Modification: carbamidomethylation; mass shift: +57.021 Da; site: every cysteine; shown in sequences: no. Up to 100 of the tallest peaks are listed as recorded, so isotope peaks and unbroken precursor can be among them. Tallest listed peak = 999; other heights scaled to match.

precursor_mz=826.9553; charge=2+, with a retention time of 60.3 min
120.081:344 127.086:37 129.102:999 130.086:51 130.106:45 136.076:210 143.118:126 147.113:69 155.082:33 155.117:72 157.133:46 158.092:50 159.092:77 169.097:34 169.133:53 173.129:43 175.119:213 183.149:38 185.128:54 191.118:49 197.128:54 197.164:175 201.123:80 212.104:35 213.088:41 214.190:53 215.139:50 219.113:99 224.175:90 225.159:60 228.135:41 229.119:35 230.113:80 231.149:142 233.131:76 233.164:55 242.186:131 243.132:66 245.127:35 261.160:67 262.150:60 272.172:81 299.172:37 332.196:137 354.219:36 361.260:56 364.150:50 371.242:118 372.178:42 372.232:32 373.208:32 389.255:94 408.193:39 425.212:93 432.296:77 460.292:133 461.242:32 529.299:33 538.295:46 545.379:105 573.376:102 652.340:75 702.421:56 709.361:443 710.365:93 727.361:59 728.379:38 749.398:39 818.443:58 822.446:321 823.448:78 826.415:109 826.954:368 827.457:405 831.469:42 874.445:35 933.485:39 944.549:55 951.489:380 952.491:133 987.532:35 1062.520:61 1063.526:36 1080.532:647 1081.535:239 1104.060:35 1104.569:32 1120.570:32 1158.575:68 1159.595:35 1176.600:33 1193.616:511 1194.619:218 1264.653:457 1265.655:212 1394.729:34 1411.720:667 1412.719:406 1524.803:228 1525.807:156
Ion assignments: 1411.72 (y12), 1080.53 (y9), 1193.62 (y10), 1264.65 (y11), 709.36 (y6), 1412.72 (y12 iso1), 827.46 (precursor(2+) iso1), 951.49 (y8), 826.95 (precursor(2+)), 120.08 (immonium F), 822.45 (y7), 1081.54 (y9 iso1), 1524.80 (y13), 1194.62 (y10 iso1), 175.12 (y1), 1265.66 (y11 iso1), 136.08 (immonium Y), 1525.81 (y13 iso1), 332.20 (LFA internal), 460.29 (b4), 952.49 (y8 iso1), 242.19 (b2), 371.24 (b3-H2O), 545.38 (a5), 573.38 (b5), 219.11 (FA internal), 389.26 (b3), 710.37 (y6 iso1), 425.21 (y3), 224.18 (b2-H2O), 823.45 (y7 iso1), 432.30 (a4), 652.34 (y5), 261.16 (LF internal), 243.13 (LE internal), 1062.52 (y9-H2O), 262.15 (y2), 225.16 (b2-NH3), 818.44 (precursor-NH3(2+)), 702.42 (b6), 361.26 (a3), 944.55 (b8), 233.16 (LF-CO internal), 185.13 (AL internal), 214.19 (a2), 215.14 (LE-CO internal), 158.09 (y1-NH3), 191.12 (FA-CO internal), 538.30 (y4), 157.13 (AL-CO internal), 372.18 (LEE internal), 228.14 (NI internal), 933.49 (y8-H2O), 1063.53 (y9-H2O iso1), 245.13 (y2-NH3), 372.23 (b3-NH3), 461.24 (FALE internal)
Rank 1: KLFALEELGNIYSR (prob. 0.99)
Formula: C76H121N19O22 | Mass error: +1.6 ppm | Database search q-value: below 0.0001 | Source protein: O-acetylhomoserine (PHATRDRAFT_50964, B7G117) | Position in protein: 50-63 | Organism: Phaeodactylum tricornutum | Neutral mass: 1651.896 Da | Residues whose order the peaks leave open: none

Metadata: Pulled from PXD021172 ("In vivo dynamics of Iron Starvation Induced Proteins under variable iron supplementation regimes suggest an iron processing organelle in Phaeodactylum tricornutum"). The sample was obtained from Phaeodactylum tricornutum. Proteins were proteolysed with trypsin. Data were collected on Q Exactive Plus.